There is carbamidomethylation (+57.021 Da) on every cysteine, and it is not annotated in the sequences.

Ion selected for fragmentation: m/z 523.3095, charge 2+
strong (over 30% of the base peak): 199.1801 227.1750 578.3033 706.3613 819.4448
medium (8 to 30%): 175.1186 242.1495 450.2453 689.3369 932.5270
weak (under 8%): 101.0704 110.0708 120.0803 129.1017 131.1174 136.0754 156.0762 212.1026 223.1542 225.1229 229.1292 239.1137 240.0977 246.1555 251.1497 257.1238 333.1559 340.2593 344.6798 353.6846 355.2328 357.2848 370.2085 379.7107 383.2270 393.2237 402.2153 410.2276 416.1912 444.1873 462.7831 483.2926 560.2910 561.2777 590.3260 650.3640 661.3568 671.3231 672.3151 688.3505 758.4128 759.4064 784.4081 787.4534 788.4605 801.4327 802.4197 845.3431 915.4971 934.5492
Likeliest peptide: ILLQQGFAR (confident)
Mods: none | Molecular formula: C48H80N14O12 | Mass error: -3.4 ppm | From protein: UvrABC system protein A (Fjoh_2429, A5FH69) | Location: 178-186 | Measured neutral mass: 1044.604 Da | Stretches of unproven order: none
Marked peaks: 175.1186 is y1, 246.1555 is y2, 393.2237 is y3, 450.2453 is y4, 578.3033 is y5, 706.3613 is y6, 353.6846 is y6^2, 819.4448 is y7, 410.2276 is y7^2, 932.5270 is y8, 227.1750 is b2, 340.2593 is b3, 229.1292 is y2-NH3, 561.2777 is y5-NH3, 689.3369 is y6-NH3, 802.4197 is y7-NH3, 915.4971 is y8-NH3, 199.1801 is a2, 242.1495 is int. LQ, 257.1238 is int. QQ, 333.1559 is int. QGF, 355.2328 is int. LLQ, 370.2085 is int. LQQ, 483.2926 is int. LLQQ, 101.0704 is imm. Q, 120.0803 is imm. F

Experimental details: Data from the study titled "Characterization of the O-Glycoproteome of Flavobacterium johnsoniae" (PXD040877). Sampled organism(s): Flavobacterium johnsoniae UW101. Recorded for this sample: strain: UW101; extract: SDS-PAGE gel bands, trypsin digest. Proteolysis: trypsin. Mass spectrometer used: Orbitrap Fusion Lumos.